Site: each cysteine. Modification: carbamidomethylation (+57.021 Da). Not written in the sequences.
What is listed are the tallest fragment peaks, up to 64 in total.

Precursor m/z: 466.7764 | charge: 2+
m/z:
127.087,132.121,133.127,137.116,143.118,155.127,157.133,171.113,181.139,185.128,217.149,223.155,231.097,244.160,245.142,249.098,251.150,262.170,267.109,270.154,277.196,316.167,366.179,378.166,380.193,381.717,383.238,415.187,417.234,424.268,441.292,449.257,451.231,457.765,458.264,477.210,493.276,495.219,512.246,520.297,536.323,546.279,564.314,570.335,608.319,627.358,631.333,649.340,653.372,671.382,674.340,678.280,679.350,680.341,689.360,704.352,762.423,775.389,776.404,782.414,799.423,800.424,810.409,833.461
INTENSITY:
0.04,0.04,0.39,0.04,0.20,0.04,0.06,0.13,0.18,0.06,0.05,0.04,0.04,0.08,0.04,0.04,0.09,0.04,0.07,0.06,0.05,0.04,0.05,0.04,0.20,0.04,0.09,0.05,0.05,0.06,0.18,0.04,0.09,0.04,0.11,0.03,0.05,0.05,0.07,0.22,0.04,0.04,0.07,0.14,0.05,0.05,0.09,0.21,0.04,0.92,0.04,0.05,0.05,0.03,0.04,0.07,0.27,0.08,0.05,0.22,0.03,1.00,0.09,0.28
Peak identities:
181.139	y1
231.097	internal ET
244.160	b2-H2O
245.142	b2-NH3
262.170	b2
277.196	y2-NH3
378.166	internal TEF
424.268	y3-NH3
441.292	y3
458.264	precursor-NH3 2+
570.335	y4
653.372	y5-H2O
671.382	y5
782.414	y6-H2O
800.424	y6
Peptide: K[Label:2H(4)]ETEFLR[Label:13C(6)] (confidence 99%)
Monoisotopic mass: 931.5372 Da; Error: +1.1 ppm; Intensity explained: 43%; Bonds covered: 5 of 6; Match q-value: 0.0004; Measured neutral mass: 931.538 Da; Stretches of unproven order: F5-L6

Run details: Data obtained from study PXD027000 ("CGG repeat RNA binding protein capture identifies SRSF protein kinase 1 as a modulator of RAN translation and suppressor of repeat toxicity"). organism=Homo sapiens. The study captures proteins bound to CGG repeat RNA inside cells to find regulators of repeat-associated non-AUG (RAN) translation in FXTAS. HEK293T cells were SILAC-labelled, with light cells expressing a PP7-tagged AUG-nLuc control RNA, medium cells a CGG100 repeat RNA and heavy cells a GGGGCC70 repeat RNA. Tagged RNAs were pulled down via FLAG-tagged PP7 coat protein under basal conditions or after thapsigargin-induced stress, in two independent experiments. Sample conditions: strain: HEK293T; material: cells; extract: FLAG pull-down of PP7-tagged RNA. The digesting enzyme was trypsin. Instrument: Orbitrap Fusion; fragmentation: HCD.